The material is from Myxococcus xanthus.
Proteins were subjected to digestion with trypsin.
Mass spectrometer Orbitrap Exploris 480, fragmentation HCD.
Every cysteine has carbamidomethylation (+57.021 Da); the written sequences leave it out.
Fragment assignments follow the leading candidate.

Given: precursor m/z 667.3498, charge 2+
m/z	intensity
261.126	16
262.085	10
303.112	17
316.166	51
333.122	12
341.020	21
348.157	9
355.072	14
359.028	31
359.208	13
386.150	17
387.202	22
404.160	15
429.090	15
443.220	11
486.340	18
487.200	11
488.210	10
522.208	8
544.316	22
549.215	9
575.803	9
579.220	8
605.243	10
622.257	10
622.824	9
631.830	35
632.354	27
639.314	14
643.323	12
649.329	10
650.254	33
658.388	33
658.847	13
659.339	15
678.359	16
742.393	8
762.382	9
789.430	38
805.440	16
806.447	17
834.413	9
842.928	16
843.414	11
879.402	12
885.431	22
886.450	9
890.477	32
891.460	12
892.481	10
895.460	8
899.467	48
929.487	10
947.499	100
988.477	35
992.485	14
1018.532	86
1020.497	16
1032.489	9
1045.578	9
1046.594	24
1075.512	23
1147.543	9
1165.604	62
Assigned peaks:
486.340 y4
658.388 y6 +GD
789.430 y7 +M
890.477 y8 +T
947.499 y9 +G
1018.532 y10 +A
1165.604 y11 +F
631.830 y12^2+ +P
316.166 b3 +APF
387.202 b4 +A
929.487 y9-18
622.824 y12-18^2+
359.208 a4
ID: APFAGTMGDVLVR (confident)
Mods: none | Molecular formula: C59H96N16O17S | Theoretical neutral mass: 1332.6860 Da | Precursor mass error: -0.7 ppm | Explained intensity: 40% | Bonds covered: 8 of 12 | Neutral mass: 1332.685 Da
Further peaks fit a co-eluting peptide: M(+15.99)LSPEDMVELR, charge 2, m/z 668.32; its peaks: b2 261.126, b3 348.157, y6 762.382, y8 988.477, y9 1075.512